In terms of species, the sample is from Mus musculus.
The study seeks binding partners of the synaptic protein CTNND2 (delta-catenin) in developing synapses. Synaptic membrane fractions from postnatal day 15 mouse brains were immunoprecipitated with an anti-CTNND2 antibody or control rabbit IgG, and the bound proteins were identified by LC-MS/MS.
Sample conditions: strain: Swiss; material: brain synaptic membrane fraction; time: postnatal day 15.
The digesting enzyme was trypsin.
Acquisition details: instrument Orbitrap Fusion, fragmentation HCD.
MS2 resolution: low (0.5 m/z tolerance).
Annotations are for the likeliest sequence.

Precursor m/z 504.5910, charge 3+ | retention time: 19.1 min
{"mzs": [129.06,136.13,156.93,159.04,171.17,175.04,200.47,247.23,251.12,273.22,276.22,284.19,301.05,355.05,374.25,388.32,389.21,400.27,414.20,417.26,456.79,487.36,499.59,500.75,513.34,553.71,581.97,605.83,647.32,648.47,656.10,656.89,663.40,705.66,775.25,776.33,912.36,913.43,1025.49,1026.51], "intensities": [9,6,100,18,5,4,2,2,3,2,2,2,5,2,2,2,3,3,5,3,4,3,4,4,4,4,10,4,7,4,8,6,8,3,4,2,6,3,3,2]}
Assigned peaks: y1+ (175.04), y3+ (389.21), y5+ (647.32), y6+ (775.25), y7+ (912.36), y7++ (456.79), y8+ (1025.49), y8++ (513.34), y9++ (581.97), y10++ (663.40), y1-H2O+ (156.93), a2+ (159.04), imm Y (136.13), y5+ M+1 (648.47), y6+ M+1 (776.33), y7+ M+1 (913.43), y8+ M+1 (1026.51)
Ranking:
1) SVYHLHQEEITR - 99%
Precursor error: -1.1 ppm
Bonds covered: 8 of 11
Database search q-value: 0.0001
Organism: Mus musculus
Order taken from the database: S1-V2, I10-T11